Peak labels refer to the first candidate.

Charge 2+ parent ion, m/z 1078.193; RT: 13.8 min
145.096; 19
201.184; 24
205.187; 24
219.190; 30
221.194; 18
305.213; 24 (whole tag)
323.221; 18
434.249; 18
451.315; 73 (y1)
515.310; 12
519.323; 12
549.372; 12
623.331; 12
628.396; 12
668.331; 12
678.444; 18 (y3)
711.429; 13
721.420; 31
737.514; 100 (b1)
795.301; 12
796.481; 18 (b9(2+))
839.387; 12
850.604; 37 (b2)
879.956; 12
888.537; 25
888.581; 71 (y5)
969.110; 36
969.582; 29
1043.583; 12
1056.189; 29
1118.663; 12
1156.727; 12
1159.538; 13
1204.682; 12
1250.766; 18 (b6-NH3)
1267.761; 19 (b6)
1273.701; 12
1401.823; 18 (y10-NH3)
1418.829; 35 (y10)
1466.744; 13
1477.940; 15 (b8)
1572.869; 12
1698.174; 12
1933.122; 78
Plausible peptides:
1) (+304.21)-K(+304.21)ITTSQPLNIK(+304.21)	0.95
Modifications: an iTRAQ 8-plex tag on the N-terminus, an iTRAQ 8-plex tag on K1 and an iTRAQ 8-plex tag on K11
Molecular formula: C76[13C]21H171N24[15N]3O26
Theoretical neutral mass: 2154.3504 Da
Explained intensity: 42%
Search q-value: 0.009

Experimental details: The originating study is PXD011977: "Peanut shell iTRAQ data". The sample is from Arachis hypogaea. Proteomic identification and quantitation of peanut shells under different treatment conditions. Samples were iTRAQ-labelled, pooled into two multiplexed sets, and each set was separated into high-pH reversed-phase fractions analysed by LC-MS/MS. Conditions of this sample: run type: fraction series; material: shell; extract: high-pH reversed-phase peptide fraction; itraq channels: mixed treatment conditions. The protease used was trypsin. Acquisition was done on TripleTOF 5600.